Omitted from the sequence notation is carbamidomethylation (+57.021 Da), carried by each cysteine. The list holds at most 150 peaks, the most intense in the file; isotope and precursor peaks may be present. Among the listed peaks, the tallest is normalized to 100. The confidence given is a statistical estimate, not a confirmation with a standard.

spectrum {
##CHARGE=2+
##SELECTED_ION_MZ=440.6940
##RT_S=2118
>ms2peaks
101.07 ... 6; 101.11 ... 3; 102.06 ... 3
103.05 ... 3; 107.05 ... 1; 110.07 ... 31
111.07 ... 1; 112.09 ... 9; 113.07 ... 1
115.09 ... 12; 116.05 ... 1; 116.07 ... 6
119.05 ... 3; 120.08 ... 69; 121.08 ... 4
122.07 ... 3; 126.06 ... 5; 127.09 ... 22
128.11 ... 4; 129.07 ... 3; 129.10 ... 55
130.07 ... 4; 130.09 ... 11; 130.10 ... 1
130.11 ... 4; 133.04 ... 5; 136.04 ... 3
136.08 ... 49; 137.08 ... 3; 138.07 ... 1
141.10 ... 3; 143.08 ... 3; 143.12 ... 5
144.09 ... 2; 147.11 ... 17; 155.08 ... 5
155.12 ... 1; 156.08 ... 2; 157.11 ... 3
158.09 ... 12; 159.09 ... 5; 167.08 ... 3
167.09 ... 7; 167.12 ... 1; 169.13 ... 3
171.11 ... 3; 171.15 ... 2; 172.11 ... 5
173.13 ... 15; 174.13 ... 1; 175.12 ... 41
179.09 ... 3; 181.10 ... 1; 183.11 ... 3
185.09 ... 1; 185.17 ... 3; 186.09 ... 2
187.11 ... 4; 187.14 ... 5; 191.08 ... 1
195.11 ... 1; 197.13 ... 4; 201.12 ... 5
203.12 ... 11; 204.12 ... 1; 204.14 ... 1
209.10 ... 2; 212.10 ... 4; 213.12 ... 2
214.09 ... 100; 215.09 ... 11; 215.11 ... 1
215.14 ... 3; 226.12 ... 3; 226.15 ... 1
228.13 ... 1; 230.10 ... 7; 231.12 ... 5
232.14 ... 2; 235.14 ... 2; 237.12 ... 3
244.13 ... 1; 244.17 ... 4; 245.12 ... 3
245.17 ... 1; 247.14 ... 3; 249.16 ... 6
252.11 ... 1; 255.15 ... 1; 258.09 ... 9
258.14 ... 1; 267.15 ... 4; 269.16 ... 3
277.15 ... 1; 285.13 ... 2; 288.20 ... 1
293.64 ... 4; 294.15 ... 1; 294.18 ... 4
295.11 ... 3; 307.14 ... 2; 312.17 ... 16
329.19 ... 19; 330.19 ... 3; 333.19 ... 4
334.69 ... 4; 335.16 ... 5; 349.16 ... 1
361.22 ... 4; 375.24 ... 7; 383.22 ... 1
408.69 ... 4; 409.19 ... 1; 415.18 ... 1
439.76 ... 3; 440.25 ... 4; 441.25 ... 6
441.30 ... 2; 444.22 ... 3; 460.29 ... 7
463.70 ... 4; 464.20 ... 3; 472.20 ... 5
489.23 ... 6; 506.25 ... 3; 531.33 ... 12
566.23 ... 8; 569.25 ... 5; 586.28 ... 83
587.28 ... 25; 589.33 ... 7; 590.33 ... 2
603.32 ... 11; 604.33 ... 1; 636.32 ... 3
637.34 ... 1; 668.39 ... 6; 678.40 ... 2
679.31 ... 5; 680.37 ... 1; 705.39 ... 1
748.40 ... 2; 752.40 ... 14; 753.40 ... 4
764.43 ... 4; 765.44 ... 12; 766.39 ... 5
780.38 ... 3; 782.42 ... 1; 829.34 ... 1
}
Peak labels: y5 = 586.28 | immonium F = 120.08 | y1 = 175.12 | y5 isotope = 587.28 | y3 = 329.19 | y3-NH3 = 312.17 | y1-NH3 = 158.09 | immonium R-NH3 = 112.09 | y4 = 489.23 | immonium C(cam) = 133.04 | y5-NH3 = 569.25 | y4-NH3 = 472.20 | y5²⁺ = 293.64 | immonium F isotope = 121.08 | parent-CH4SO²⁺ = 408.69 | y3 isotope = 330.19 | y1-H2O = 157.11 | b2 = 295.11 | y2 = 232.14 | parent-CH4SO²⁺ isotope = 409.19 | y5²⁺ isotope = 294.15
Peptide call: FM[Oxidation]PCPGR
Posterior probability: 0.99
Modified residues: oxidation on M2
Mass error: +0.4 ppm
Bond coverage: 5 of 6
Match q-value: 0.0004
Source protein: Hemopexin (HPX, P02790)
Organism: Homo sapiens
Precursor neutral mass: 879.373 Da

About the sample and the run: The study's record names Mycobacterium tuberculosis and Homo sapiens. Conditions of this sample: extract: FASP tryptic digest. Proteolytic enzyme: trypsin. Spectra were recorded on Q Exactive using HCD fragmentation.